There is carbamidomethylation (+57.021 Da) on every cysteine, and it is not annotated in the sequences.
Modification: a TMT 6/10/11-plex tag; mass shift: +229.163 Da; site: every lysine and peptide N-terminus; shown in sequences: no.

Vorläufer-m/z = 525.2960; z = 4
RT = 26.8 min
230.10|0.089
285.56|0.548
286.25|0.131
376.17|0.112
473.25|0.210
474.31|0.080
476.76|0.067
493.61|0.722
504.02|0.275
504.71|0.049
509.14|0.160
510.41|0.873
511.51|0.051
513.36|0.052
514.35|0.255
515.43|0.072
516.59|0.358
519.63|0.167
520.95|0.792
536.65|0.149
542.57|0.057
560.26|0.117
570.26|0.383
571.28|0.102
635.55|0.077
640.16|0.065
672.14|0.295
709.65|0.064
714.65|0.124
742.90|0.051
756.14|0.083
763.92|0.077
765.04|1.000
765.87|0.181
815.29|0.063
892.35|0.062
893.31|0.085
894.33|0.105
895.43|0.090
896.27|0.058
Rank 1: GPSGSASSRPGVSATPPK
Chance of being right: 0.90
Modifications: only the fixed ones | Chemical formula: C84[13C]8H154N24[15N]2O29 | Calculated mass: 2097.1584 Da | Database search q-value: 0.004 | Taxon: Homo sapiens | Order not shown by the fragments: G1-R9, G11-V12, S13-A14
Explained peaks:
- 376.17: y_1
- 473.25: y_2
- 570.26: y_3
- 285.56: y_3++
- 493.61: y_8++
- 509.14: b_9++
- 635.55: b_12++
- 714.65: b_14++
- 765.04: b_15++
- 520.95: precursor-H2O++++
- 474.31: y_2 13C
- 571.28: y_3 13C

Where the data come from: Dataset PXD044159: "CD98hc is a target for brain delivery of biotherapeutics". Source organism: Homo sapiens. The peptides result from digestion with trypsin. The mass spectrometer used was Orbitrap Fusion, with CID as the fragmentation method. Expect fragment mass errors of up to 0.5 m/z.